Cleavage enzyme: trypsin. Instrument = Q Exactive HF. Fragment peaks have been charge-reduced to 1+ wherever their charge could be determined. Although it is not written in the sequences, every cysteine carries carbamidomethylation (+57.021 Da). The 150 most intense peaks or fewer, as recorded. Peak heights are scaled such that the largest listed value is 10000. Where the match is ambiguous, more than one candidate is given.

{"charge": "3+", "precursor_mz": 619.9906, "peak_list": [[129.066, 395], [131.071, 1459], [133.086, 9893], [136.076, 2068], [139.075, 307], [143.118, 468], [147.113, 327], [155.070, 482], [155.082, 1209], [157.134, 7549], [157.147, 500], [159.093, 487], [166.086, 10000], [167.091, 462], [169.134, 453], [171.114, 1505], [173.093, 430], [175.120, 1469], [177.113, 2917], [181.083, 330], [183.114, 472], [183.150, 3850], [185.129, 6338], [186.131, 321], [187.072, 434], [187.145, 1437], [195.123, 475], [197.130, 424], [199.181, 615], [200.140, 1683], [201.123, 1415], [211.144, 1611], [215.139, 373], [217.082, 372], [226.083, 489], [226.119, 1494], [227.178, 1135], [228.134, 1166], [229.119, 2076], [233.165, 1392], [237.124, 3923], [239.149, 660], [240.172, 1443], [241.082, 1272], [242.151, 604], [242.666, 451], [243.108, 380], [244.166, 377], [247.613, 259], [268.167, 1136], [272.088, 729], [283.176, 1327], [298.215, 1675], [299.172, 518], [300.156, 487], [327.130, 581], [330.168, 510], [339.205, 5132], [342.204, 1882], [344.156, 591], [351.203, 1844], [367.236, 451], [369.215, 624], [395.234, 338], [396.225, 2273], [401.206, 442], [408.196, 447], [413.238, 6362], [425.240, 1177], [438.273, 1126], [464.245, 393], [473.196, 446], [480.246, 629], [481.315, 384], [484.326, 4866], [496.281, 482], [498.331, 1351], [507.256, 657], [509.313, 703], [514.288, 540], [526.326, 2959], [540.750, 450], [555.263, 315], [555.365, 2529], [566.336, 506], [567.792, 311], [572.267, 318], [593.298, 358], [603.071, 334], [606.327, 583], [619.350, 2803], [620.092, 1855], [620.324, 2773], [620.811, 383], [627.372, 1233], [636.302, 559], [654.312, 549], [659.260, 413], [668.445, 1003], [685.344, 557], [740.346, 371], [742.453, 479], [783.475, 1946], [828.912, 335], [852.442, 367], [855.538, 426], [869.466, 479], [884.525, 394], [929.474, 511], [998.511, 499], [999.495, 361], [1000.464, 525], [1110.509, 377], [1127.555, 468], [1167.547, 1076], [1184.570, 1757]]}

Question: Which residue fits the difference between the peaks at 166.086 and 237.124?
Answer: Here the gap is 71.038, a match for alanine (A) with its residue mass of 71.037.

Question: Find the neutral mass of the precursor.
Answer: From (m/z − 1.00728) × 3 we get 1856.950 Da.

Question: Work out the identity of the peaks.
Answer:
166.086: y_1
157.134: a_2
413.238: b_4
185.129: b_2
339.205: PIQ internal
237.124: y_2
526.326: b_5
396.225: GPIQ internal
342.204: LID internal
1184.570: b_11
298.215: b_3
498.331: a_5
627.372: b_6
268.167: GPI internal
438.273: PIQV internal
1167.547: b_11-NH3
344.156: TNQ internal
299.172: QVA internal
330.168: DIT internal
998.511: b_9
869.466: b_8
1127.555: b_10
167.091: y_1 13C
473.196: TNQE internal
464.245: y_4
1110.509: b_10-NH3
852.442: b_8-NH3
395.234: b_4-H2O
186.131: b_2 13C

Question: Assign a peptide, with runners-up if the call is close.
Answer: ALIDITNQEEGPIQVAF, probability 99%

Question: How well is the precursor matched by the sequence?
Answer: The m/z should be 619.9913 in theory, so the error is -1.1 ppm.

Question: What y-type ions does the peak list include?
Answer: y1, y2 and y4.